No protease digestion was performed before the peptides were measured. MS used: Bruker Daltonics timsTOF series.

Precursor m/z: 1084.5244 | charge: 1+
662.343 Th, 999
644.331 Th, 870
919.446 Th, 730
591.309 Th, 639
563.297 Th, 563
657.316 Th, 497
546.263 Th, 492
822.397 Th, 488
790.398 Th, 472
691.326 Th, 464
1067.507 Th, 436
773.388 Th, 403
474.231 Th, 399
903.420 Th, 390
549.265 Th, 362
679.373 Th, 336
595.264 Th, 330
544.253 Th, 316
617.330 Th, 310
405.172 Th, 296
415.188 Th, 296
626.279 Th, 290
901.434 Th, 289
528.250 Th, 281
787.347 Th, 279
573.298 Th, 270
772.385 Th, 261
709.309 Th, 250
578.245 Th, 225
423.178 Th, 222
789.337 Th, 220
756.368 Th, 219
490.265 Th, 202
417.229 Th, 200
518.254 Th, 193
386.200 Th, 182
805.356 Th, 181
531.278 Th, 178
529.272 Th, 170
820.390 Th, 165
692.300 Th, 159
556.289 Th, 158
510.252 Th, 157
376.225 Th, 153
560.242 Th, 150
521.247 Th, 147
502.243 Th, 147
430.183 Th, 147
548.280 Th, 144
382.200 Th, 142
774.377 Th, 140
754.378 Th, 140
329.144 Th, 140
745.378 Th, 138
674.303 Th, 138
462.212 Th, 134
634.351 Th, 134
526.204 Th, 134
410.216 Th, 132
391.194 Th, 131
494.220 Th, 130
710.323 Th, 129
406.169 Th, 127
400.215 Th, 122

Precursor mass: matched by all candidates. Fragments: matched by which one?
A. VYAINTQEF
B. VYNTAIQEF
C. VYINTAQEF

C, that is, VYINTAQEF. b and y ions matched in the spectrum: 5 for A, 6 for B and 11 for C.

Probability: 99%
Fragment matches: 329.144 is internal-AQE; 376.225 is b3; 391.194 is internal-YIN; 400.215 is internal-INTA; 405.172 is y3-H2O; 406.169 is y3-H2O 13C; 415.188 is internal-NTAQ; 423.178 is y3; 430.183 is internal-TAQE; 490.265 is b4; 494.220 is y4; 573.298 is b5-H2O; 578.245 is y5-NH3; 591.309 is b5; 595.264 is y5; 634.351 is a6; 644.331 is b6-H2O; 662.343 is b6; 692.300 is y6-NH3; 709.309 is y6; 710.323 is y6 13C; 772.385 is b7-H2O; 773.388 is b7-NH3; 790.398 is b7; 805.356 is y7-NH3; 822.397 is y7; 901.434 is b8-H2O; 919.446 is b8; 1067.507 is parent-NH3